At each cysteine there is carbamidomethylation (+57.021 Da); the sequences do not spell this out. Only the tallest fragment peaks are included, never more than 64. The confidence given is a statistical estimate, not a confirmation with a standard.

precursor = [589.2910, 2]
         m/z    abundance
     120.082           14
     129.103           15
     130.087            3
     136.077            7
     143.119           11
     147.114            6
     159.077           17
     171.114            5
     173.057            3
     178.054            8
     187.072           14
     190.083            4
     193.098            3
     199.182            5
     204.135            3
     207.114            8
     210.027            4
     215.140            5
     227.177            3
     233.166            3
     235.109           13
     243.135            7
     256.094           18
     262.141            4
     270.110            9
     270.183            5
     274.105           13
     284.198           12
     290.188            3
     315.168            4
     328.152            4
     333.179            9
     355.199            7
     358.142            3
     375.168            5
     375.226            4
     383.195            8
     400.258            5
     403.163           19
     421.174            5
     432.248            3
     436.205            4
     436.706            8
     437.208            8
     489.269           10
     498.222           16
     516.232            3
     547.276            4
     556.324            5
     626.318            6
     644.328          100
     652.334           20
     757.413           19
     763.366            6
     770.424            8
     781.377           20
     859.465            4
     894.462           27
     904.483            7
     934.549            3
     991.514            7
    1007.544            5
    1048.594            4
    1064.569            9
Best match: DASFIPGDIDK
Assignment confidence: secure, 99%
Mods: none | Molecular formula: C52H80N12O19 | Backbone bonds with an ion: 8 of 10 | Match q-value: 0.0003 | Measured neutral mass: 1176.567 Da | Order not fixed by the main ion series: D1-A2, G7-D8
Peak assignments:
ion	m/z
y6	644.33
y7	757.41
b4-18	403.16
b3-18	256.09
a2	159.08
PGDID internal	498.22
y1-18	129.10
imm(F)	120.08
b2	187.07
SF internal	235.11
b3	274.11
PGD internal	270.11
SF-28 internal	207.11
IPGD internal	383.20
y9	991.51
y8	904.48
y1	147.11
y6-18	626.32
b4	421.17
y3	375.23
y2	262.14
y5	547.28
GD internal	173.06
y1-17	130.09

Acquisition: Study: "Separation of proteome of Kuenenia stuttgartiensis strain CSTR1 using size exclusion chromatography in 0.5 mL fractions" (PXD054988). Sample organism: Candidatus Kuenenia stuttgartensis. The sample: run type: fraction series; strain: CSTR1; material: cell extract; extract: size exclusion fraction F3 (0.5 mL); fraction: F3. The sample was digested using trypsin. Fragmentation: HCD; instrument: Orbitrap Fusion.